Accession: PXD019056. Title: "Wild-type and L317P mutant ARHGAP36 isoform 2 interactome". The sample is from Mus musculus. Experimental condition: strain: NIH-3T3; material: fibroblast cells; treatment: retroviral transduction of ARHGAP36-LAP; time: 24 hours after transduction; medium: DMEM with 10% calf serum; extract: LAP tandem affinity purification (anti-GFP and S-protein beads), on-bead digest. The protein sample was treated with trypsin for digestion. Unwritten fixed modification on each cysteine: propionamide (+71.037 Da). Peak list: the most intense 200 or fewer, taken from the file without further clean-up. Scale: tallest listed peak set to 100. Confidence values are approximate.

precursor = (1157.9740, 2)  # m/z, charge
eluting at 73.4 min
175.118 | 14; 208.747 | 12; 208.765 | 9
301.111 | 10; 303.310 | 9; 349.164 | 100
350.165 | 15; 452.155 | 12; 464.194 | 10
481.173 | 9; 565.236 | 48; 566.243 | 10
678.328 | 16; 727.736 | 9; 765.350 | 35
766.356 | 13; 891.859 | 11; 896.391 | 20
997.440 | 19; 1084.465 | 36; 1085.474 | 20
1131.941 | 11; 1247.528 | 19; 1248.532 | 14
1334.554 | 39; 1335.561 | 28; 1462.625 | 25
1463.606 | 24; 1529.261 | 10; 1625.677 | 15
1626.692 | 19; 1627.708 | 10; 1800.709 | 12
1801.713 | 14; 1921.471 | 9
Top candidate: N[+0.9840]GQTNCYQSYSTMSITDCR
Probability correct: 90%
Next best: NGQ[+0.9840]TNCYQSYSTMSITDCR, probability 5%
PTMs: deamidation on N1 | Elemental formula: C92H143N27O37S3 | Calculated monoisotopic mass: 2313.9300 Da | Matched intensity: 81% | From protein: Ribonuclease pancreatic (RNASE1, P61823) | Protein positions: 93-111 | Protein's organism: Bos taurus | Precursor neutral mass: 2313.933 Da
Fragment ions (first sequence):
mz,ion
175.118,y1
349.164,y2
464.194,y3
565.236,y4
678.328,y5
765.350,y6
896.391,y7
997.440,y8
1084.465,y9
1247.528,y10
1334.554,y11
1462.625,y12
1625.677,y13
301.111,b3
891.859,y14-NH3 2+
452.155,internal NCY
350.165,y2 isotope
566.243,y4 isotope
766.356,y6 isotope
1085.474,y9 isotope
1248.532,y10 isotope
1335.561,y11 isotope
1626.692,y13 isotope
1627.708,y13 2nd isotope